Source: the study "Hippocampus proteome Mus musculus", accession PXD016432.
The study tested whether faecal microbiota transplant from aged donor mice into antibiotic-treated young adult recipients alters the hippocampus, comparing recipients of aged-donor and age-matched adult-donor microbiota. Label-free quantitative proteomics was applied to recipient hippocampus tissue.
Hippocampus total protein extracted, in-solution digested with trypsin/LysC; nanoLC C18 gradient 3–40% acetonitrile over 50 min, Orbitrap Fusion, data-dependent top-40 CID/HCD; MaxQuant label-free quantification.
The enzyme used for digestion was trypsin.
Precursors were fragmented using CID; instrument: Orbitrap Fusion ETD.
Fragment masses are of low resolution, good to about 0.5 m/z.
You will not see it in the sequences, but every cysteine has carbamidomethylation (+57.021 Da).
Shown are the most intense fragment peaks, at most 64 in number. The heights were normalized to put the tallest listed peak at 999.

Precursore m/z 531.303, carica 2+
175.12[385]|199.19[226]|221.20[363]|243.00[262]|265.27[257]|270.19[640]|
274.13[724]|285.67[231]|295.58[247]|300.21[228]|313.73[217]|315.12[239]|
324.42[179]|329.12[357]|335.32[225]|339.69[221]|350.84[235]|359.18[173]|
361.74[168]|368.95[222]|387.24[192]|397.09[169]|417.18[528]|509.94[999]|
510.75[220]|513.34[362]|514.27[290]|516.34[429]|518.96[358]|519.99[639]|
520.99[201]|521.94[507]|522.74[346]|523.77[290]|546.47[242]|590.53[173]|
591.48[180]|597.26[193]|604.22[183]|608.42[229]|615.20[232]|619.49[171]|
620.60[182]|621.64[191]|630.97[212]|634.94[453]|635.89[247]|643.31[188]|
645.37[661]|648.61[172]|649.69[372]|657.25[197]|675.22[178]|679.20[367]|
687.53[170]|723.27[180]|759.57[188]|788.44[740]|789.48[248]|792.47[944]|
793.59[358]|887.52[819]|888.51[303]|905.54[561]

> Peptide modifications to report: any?
Yes. The peptide carries the following: carbamylation on the N-terminus.

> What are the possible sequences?
1. (carb)-LLFEELVR | fairly high, 90%

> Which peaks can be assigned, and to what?
792.47 y6; 887.52 b7; 788.44 b6; 274.13 y2; 645.37 y5; 270.19 b2; 905.54 y7; 417.18 b3; 516.34 y4; 175.12 y1; 793.59 y6 M+1; 888.51 b7 M+1; 789.48 b6 M+1; 657.25 b5-18; 387.24 y3; 675.22 b5

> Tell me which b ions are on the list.
b2, b3, b5, b6 and b7.

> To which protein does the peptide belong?
Isoform M1 of Pyruvate kinase PKM (Pkm, P52480-2), residues 393 to 400.